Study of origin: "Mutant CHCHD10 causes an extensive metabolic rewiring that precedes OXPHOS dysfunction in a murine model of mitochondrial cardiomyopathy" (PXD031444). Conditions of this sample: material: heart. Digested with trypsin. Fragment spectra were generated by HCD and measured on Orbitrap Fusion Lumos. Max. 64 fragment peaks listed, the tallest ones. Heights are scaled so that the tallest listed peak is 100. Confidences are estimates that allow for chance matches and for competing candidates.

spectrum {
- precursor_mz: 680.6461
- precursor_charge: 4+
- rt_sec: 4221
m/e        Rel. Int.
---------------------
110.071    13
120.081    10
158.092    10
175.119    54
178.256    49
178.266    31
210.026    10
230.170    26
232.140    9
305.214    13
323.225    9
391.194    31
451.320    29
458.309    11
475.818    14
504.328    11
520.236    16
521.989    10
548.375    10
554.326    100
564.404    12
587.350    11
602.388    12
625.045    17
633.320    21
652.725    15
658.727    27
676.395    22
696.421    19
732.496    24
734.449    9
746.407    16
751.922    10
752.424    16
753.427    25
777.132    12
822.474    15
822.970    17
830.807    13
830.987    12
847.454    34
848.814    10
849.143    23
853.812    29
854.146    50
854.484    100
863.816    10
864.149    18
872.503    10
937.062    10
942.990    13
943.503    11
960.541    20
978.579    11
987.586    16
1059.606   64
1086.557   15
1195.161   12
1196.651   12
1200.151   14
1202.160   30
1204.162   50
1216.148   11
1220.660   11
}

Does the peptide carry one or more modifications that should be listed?
Yes, namely a TMTpro tag on the N-terminus and a TMTpro tag on K3.

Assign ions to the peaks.
b10+++ (554.326); y9+ (1059.606); y1+ (175.119); y7+ (847.454); y3+ (391.194); b13+++ (658.727); precursor-NH3++++ (676.395); y5+ (633.320); y8+ (960.541); b14+++ (696.421); b12+++ (625.045); b10-NH3++ isotope (822.970); y4+ (520.236); y6+ (746.407); b13++ (987.586); b10-NH3++ (822.474); b3++ (475.818); cleaved tag (305.214); b6++ (602.388); b10++ (830.987); b16+++ (777.132); b11+++ (587.350); b4++ (504.328); b13-H2O++ (978.579); y8-NH3+ (943.503); b12++ (937.062); y1-NH3+ (158.092)

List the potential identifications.
  [+304.2071]-NVK[+304.2071]GPVREGDVLTLLESER [0.99]